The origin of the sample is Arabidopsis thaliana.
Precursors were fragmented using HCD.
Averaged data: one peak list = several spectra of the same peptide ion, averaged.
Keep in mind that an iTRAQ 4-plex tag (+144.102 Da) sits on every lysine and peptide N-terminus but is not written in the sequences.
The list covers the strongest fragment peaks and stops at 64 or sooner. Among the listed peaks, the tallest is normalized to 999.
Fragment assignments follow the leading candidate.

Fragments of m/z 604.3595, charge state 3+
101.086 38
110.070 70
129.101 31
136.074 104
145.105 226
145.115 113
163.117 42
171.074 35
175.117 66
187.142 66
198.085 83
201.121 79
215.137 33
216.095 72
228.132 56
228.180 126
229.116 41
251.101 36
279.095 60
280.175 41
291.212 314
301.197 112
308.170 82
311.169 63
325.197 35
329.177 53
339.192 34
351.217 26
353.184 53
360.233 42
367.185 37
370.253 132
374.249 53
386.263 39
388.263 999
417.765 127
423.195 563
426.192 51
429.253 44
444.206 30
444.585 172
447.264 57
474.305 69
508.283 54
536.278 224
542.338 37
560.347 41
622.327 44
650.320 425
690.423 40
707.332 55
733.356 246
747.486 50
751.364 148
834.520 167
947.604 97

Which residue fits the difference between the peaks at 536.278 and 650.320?
Subtraction gives 114.042, which matches the residue mass of asparagine (N) (114.043).

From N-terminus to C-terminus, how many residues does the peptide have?
Residue count: 12.

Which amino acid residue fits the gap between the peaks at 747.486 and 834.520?
The difference is 87.034, which corresponds to serine (S), residue mass 87.032.

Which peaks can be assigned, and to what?
291.212: y1 +K | 388.263: y2 +P | 747.486: y4 +SK | 374.249: y4^2 | 834.520: y5 +S | 417.765: y5^2 | 947.604: y6 +I | 474.305: y6^2 | 308.170: b1 +Y | 423.195: b2 +D | 536.278: b3 +L | 650.320: b4 +N | 751.364: b5 +T | 370.253: y2-H2O | 733.356: b5-H2O | 280.175: a1 | 508.283: a3 | 622.327: a4 | 187.142: int. TI-CO | 198.085: int. NT-H2O | 201.121: int. IS | 215.137: int. TI | 216.095: int. NT | 228.132: int. LN | 229.116: int. DL | 311.169: int. LNT-H2O | 329.177: int. LNT | 360.233: int. SK | 429.253: int. SSK-H2O | 444.206: int. DLNT | 447.264: int. SSK | 560.347: int. ISSK | 136.074: imm(Y) | 145.105: cleaved tag

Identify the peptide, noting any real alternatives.
YDLNTIISSKPK
Estimated probability: 0.99
Competing matches: none found

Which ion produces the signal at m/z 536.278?
It is b3 at m/z 536.278: the first 3 residues (YDL), charge 1+.

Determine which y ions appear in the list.
y1, y2, y4, y5 and y6.

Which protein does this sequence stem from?
Oxygen-evolving enhancer protein 3-1, chloroplastic (PSBQ1, Q9XFT3), residues 162 to 173.

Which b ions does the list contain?
b1, b2, b3, b4 and b5.